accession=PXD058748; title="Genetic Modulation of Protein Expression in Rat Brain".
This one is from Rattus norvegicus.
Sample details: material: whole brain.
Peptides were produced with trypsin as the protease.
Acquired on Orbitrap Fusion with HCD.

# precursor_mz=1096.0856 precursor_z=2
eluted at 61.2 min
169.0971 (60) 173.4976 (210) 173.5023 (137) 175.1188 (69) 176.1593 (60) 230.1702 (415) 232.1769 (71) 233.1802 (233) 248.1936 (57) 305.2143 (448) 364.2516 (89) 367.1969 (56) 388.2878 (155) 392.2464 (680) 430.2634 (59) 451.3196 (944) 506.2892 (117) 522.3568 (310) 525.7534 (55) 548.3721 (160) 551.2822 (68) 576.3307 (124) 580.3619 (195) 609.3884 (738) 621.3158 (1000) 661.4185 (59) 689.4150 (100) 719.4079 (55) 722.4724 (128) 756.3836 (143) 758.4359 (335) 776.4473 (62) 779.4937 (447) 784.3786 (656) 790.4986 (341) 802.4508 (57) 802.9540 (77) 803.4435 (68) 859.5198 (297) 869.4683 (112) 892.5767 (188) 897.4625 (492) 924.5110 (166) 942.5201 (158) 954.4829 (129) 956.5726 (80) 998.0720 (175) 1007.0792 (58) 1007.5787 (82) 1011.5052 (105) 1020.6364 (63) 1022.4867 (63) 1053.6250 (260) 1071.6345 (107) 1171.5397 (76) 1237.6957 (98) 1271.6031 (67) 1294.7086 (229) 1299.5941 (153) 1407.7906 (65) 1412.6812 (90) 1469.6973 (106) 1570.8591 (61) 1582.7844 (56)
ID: (tmtpro)-SNDYIGGC(cam)QLGISAK(tmtpro)
Probability correct: 0.99
PTMs: a TMTpro tag on the N-terminus, carbamidomethylation on C8 and a TMTpro tag on K15 | Precursor mass error: -1.5 ppm | Matched intensity: 62% | Bonds covered: 14 of 14 | Taxon: Rattus norvegicus
Assignments: 305.2143 [tag ion]; 364.2516 [a1]; 392.2464 [b1]; 451.3196 [y1]; 506.2892 [b2]; 522.3568 [y2]; 609.3884 [y3]; 621.3158 [b3]; 722.4724 [y4]; 756.3836 [a4]; 779.4937 [y5]; 784.3786 [b4]; 869.4683 [a5]; 892.5767 [y6]; 897.4625 [b5]; 954.4829 [b6]; 1011.5052 [b7]; 1020.6364 [y7]; 1171.5397 [b8]; 1237.6957 [y9]; 1271.6031 [a9]; 1294.7086 [y10]; 1299.5941 [b9]; 1407.7906 [y11]; 1412.6812 [b10]; 1469.6973 [b11]; 1570.8591 [y12]; 1582.7844 [b12]